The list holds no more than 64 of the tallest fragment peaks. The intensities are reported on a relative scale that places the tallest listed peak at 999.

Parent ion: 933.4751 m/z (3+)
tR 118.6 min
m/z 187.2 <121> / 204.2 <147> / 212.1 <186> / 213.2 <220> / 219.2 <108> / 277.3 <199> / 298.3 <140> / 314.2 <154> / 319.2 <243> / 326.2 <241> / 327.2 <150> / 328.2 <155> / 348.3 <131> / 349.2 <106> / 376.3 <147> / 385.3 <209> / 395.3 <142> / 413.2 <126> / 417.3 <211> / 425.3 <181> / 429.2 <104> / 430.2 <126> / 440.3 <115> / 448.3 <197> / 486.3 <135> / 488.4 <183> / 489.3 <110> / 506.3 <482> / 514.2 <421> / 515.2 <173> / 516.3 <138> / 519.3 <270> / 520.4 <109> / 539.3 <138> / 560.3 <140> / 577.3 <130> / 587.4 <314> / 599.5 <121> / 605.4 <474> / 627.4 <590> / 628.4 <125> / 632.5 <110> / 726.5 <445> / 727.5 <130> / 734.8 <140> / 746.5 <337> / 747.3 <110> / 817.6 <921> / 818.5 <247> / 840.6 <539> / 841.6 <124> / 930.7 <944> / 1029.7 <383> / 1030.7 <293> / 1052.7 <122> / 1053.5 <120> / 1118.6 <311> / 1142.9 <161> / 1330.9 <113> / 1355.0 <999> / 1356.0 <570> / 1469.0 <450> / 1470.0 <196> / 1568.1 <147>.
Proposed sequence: ASAFEVPTDAEIVNPDLVIANLAEDGK
Reliability: 0.99
Modifications: none
Theoretical neutral mass: 2797.4022 Da
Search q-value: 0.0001
Source protein: DNA-directed RNA polymerase subunit alpha (rpoA, Q9RSJ6)
Residues: 105-131
Neutral mass: 2797.403 Da
Residues whose order the peaks leave open: A1-E5, P7-E11, I12-V13, P15-D16, G26-K27
Peak labels:
204.2  y2 +GK
319.2  y3 +D
448.3  y4 +E
519.3  y5 +A
632.5  y6 +L
746.5  y7 +N
817.6  y8 +A
930.7  y9 +I
1029.7  y10 +V
1142.9  y11 +L
1355.0  y13 +PD
1469.0  y14 +N
506.3  b5
605.4  b6 +V
1118.6  b11
1330.9  b13 +IV
187.2  y2-NH3
488.4  b5-H2O
587.4  b6-H2O
520.4  y5 isotope
747.3  y7 isotope
818.5  y8 isotope
1030.7  y10 isotope
1356.0  y13 isotope
1470.0  y14 isotope

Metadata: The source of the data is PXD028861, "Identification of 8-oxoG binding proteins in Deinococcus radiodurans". The sample was taken from Deinococcus radiodurans R1 = ATCC 13939 = DSM 20539. The sample: strain: R1 (ATCC 13939); material: whole-cell lysate; genotype: wild type; treatment: 8-oxoG-modified RNA bait; medium: TGY; time: harvested at OD600 0.8; extract: RNA affinity pull-down eluate. Enzyme used for proteolysis: trypsin. Fragmented using HCD. The fragment scans are low resolution (about ±0.5 m/z).